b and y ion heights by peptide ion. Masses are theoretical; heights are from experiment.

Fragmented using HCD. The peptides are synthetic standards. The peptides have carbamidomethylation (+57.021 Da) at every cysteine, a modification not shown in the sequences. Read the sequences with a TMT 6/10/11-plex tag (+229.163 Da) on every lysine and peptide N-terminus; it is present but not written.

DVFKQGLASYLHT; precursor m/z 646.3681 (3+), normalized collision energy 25
257.124	46	y2
345.197	3	b1
370.208	5	y3
444.266	2	b2
474.800	3	b4 2+
538.829	4	b5 2+
567.340	4	b6 2+
620.304	2	y5
623.882	8	b7 2+
659.400	13	b8 2+
691.341	1	y6
702.916	19	b9 2+
784.448	52	b10 2+
796.954	1	y12 2+
840.990	100	b11 2+

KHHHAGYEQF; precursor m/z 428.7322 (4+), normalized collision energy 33
166.086	62	y1
294.218	15	b1 2+
333.540	30	b4 3+
357.219	22	b5 3+
362.747	14	b2 2+
376.226	100	b6 3+
430.580	34	b7 3+
431.277	56	b3 2+
473.595	73	b8 3+
499.806	42	b4 2+
516.281	9	b9 3+
535.325	17	b5 2+
563.835	39	b6 2+
645.367	16	b7 2+
709.888	8	b8 2+
724.487	7	b2

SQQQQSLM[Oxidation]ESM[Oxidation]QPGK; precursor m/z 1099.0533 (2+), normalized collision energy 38
317.202	12	b1
376.276	17	y1
433.297	6	y2
445.261	17	b2
530.350	100	y3
573.319	18	b3
658.409	7	y4
701.378	18	b4
805.444	1	y5
829.437	19	b5
892.476	3	y6
916.469	14	b6
1021.519	2	y7
1029.553	11	b7
1176.588	2	b8

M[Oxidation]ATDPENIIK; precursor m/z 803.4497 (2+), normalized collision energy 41
376.276	100	y1
377.206	14	b1
448.243	5	b2
489.360	62	y2
549.290	3	b3
602.444	19	y3
664.317	16	b4
716.487	23	y4
845.529	6	y5
890.413	2	b6
942.582	82	y6
1004.456	3	b7
1057.609	10	y7
1158.657	2	y8
1229.694	4	y9

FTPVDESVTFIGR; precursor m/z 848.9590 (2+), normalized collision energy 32
175.119	21	y1
232.140	8	y2
345.224	5	y3
377.239	71	b1
478.286	79	b2
492.293	6	y4
575.339	1	b3
593.341	7	y5
610.320	3	y11 2+
660.843	3	y12 2+
674.407	14	b4
692.409	4	y6
779.441	24	y7
789.434	57	b5
908.484	78	y8
918.477	16	b6
1005.509	13	b7
1023.511	15	y9
1104.578	9	b8
1122.579	7	y10
1205.625	9	b9
1219.632	100	y11
1320.679	37	y12
1352.694	5	b10
1465.778	3	b11
1522.799	9	b12

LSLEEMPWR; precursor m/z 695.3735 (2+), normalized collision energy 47
175.119	100	y1
343.254	62	b1
361.198	9	y2
424.192	5	y6 2+
430.286	56	b2
458.251	40	y3
543.370	41	b3
589.292	47	y4
672.413	90	b4
718.334	20	y5
801.456	81	b5
847.377	5	y6
932.496	8	b6
960.461	4	y7
1047.493	11	y8

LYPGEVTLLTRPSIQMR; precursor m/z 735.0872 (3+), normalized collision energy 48
175.119	60	y1
306.159	10	y2
343.254	100	b1
366.197	2	y6 2+
434.218	5	y3
444.248	2	y7 2+
494.771	1	y8 2+
506.318	85	b2
547.302	5	y4
551.313	3	y9 2+
603.370	2	b3
607.856	1	y10 2+
634.334	7	y5
660.392	27	b4
707.914	4	y12 2+
731.387	44	y6
789.434	50	b5
800.946	1	y14 2+
849.472	7	y15 2+
888.503	10	b6
989.551	7	b7
1102.635	2	b8

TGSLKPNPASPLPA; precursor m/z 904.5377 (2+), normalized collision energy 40
187.108	93	y2
300.192	4	y3
331.218	7	b1
388.239	4	b2
475.271	12	b3
578.858	100	b7 2+
588.355	13	b4
627.385	19	b8 2+
662.903	43	b9 2+
706.419	46	b10 2+
754.945	4	b11 2+
811.488	5	b12 2+
945.613	32	b5
1156.709	14	b7
1324.799	4	b9
1411.831	3	b10

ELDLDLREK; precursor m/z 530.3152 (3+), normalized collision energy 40
253.163	6	y2 2+
331.213	6	y3 2+
359.213	12	b1
376.276	10	y1
387.755	100	y4 2+
472.297	6	b2
501.811	9	y6 2+
505.318	15	y2
587.324	31	b3
615.866	3	y8 2+
700.408	5	b4
774.503	1	y4
815.435	38	b5
928.519	1	b6